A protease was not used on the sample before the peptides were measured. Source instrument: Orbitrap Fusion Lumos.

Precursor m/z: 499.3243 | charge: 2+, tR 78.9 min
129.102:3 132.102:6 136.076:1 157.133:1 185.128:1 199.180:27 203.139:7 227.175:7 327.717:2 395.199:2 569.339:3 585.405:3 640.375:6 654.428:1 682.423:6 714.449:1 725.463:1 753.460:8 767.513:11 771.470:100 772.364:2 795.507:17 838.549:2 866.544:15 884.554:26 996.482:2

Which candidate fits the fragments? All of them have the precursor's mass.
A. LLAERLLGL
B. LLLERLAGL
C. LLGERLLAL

Answer: C (LLGERLLAL). b and y ions with a match: 5 for A, 5 for B and 11 for C.

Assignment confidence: almost certain
Labelled peaks: 132.102 y1 | 185.128 y2-H2O | 199.180 a2 | 203.139 y2 | 227.175 b2 | 569.339 b5 | 585.405 y5 | 654.428 a6 | 682.423 b6 | 714.449 y6 | 753.460 y7-H2O | 767.513 a7 | 771.470 y7 | 795.507 b7 | 838.549 a8 | 866.544 b8 | 884.554 y8